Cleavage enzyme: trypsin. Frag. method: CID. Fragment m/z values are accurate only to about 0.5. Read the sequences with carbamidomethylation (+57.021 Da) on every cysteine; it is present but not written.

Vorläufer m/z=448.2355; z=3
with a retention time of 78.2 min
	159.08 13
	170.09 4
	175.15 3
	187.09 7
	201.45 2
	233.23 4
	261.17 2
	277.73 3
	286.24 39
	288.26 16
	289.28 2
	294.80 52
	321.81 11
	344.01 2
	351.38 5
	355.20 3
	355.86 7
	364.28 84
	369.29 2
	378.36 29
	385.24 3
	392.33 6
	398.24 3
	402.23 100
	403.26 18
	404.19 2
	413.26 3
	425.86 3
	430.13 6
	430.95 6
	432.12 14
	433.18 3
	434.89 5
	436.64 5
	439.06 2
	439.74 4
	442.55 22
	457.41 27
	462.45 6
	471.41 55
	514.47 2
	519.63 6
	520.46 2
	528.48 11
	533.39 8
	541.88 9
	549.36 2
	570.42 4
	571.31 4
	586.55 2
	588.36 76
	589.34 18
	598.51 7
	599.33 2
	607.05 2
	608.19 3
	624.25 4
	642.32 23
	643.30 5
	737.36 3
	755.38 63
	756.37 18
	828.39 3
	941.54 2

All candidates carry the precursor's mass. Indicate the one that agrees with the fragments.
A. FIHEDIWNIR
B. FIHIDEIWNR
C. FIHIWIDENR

FIHEDIWNIR, labeled A. Matches (b and y ions) = 18 for A, 11 for B and 7 for C.

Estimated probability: 0.99
Peaks accounted for: imm(W) = 159.08, y1 = 175.15, a2 = 233.23, b2 = 261.17, y2 = 288.26, y4^2+ = 294.80, b5^2+ = 321.81, y5^2+ = 351.38, b6^2+ = 378.36, y3-17 = 385.24, b3 = 398.24, y3 = 402.23, y3 iso1 = 403.26, precursor-18^3+ = 442.55, b7^2+ = 471.41, b8^2+ = 528.48, y8^2+ = 541.88, y4 = 588.36, y4 iso1 = 589.34, y9^2+ = 598.51, b5 = 642.32, b5 iso1 = 643.30, b6-18 = 737.36, b6 = 755.38, b6 iso1 = 756.37, b7 = 941.54